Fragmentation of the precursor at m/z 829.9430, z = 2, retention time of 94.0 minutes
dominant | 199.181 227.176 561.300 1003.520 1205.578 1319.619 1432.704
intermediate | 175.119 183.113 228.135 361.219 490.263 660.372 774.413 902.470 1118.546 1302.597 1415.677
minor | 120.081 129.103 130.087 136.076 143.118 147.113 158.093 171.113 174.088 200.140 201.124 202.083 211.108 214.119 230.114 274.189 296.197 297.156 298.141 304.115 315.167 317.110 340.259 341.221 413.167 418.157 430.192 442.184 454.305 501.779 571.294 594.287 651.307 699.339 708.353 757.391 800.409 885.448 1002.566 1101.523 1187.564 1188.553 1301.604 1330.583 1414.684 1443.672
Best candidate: LILNSDTQNVAESVR (very strong, 99%)
Elemental formula: C69H119N21O26
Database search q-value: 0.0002
Species: Caenorhabditis elegans
Fragment matches: int(VA-CO) (143.12), y1-NH3 (158.09), int(VA) (171.11), int(NS-CO) (174.09), y1 (175.12), a2 (199.18), int(LN-CO) (200.14), int(NS) (202.08), int(NV) (214.12), b2 (227.18), int(LN) (228.14), int(TQ) (230.11), y2 (274.19), int(LNS-H2O) (297.16), int(SDT) (304.12), int(LNS) (315.17), int(NSD) (317.11), b3 (340.26), int(ILN) (341.22), y3 (361.22), int(NSDT) (418.16), int(LNSD) (430.19), b4 (454.31), y4 (490.26), y5 (561.30), y11-H2O++ (594.29), y12-H2O++ (651.31), y6 (660.37), y7-NH3 (757.39), y7 (774.41), y8-NH3 (885.45), y8 (902.47), y9 (1003.52), y10-NH3 (1101.52), y10 (1118.55), y11-H2O (1187.56), y11-NH3 (1188.55), y11 (1205.58), y12-H2O (1301.60), y12-NH3 (1302.60), y12 (1319.62), y13-H2O (1414.68), y13-NH3 (1415.68), y13 (1432.70)

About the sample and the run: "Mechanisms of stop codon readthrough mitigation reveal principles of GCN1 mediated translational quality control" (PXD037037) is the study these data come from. The study covers Caenorhabditis elegans and Homo sapiens. Enzyme used for proteolysis: trypsin. Setup: Q Exactive HF, HCD.